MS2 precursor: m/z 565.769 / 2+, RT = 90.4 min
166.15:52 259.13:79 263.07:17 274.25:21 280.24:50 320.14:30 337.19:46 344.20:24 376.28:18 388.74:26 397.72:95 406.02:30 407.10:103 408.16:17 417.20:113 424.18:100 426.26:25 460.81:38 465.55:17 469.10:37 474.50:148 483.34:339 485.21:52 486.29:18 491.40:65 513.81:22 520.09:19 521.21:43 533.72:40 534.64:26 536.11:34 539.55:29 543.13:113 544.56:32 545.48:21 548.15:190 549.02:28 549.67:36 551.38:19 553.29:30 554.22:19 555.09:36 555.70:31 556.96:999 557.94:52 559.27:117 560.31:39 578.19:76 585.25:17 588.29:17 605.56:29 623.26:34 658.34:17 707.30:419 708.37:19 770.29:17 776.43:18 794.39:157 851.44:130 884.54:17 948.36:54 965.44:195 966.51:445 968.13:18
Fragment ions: y1 +F 166.15; y2 +N 280.24; y3 +G 337.19; y4 +S 424.18; y5 +E 553.29; b1 +(+229.16)-N 344.20; b2 +F 491.40; b3 +S 578.19; b4 +E 707.30; b5 +S 794.39; b6 +G 851.44; b7 +N 965.44; y3-NH3 320.14; y4-NH3 407.10; y6-NH3 623.26; b5-H2O 776.43; b7-NH3 948.36; precursor-H2O^2+ 556.96; y4-NH3 isotope 408.16; b4 isotope 708.37
Ranked matches:
- (+229.16)-NFSESGNF (0.99)
Formula: C47[13C]4H72N11[15N]O17
Calculated mass: 1129.5243 Da
Bond coverage: 7 of 7
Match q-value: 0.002
Organism: Paratrimastix pyriformis
Order not shown by the fragments: none

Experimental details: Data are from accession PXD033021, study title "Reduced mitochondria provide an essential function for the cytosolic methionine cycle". The sample comes from Paratrimastix pyriformis. Sample conditions: material: cells; tmt channels: differential centrifugation subcellular fractions (LOPIT). Proteins were proteolysed with trypsin. Instrument: Orbitrap Fusion, CID. Expect fragment mass errors of up to 0.5 m/z.